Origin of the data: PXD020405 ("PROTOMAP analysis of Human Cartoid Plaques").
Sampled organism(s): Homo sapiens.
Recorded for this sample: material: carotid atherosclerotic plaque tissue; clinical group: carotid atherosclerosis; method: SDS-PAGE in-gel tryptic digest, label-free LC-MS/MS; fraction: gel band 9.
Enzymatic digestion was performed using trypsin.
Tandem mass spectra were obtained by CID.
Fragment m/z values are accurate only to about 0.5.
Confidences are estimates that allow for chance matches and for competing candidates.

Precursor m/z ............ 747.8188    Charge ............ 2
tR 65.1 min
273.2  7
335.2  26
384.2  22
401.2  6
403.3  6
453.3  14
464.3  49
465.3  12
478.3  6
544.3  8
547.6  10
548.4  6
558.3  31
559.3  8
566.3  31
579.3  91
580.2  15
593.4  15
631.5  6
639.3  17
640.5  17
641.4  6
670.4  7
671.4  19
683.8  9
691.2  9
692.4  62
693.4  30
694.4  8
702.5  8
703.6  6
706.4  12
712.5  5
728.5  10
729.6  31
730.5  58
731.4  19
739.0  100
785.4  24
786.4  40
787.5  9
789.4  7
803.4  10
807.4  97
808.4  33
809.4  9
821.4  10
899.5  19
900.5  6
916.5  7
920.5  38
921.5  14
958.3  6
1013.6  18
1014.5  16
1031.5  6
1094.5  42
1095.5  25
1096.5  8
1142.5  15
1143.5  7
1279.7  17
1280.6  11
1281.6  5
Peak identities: 335.2 (y2), 464.3 (y3), 579.3 (y4), 692.4 (y5), 807.4 (y6), 920.5 (y7), 1094.5 (y8), 1279.7 (y10), 683.8 (y11++), 273.2 (b3), 401.2 (b4), 803.4 (b7), 916.5 (b8), 1031.5 (b9), 789.4 (y6-H2O), 631.5 (y10-H2O++), 384.2 (b4-NH3), 558.3 (b5-NH3), 670.4 (b6-H2O), 671.4 (b6-NH3), 785.4 (b7-H2O), 786.4 (b7-NH3), 899.5 (b8-NH3), 1013.6 (b9-H2O), 1142.5 (b10-H2O), 739.0 (prec-H2O++), 465.3 (y3 M+1), 559.3 (b5-NH3 M+1), 580.2 (y4 M+1), 693.4 (y5 M+1), 787.5 (b7-NH3 M+1), 808.4 (y6 M+1), 900.5 (b8-NH3 M+1), 921.5 (y7 M+1), 1095.5 (y8 M+1), 1280.6 (y10 M+1)
Proposed sequence: QSGQC(pam)LDIDEC(cam)R
Confidence: 0.90
Not ruled out: none
Elemental formula: C57H95N19O24S2
Calculated monoisotopic mass: 1493.6239 Da
Source protein: Fibulin-5 (FBLN5, Q9UBX5)
Location: 36-47
Residues the ladder does not order: C11-R12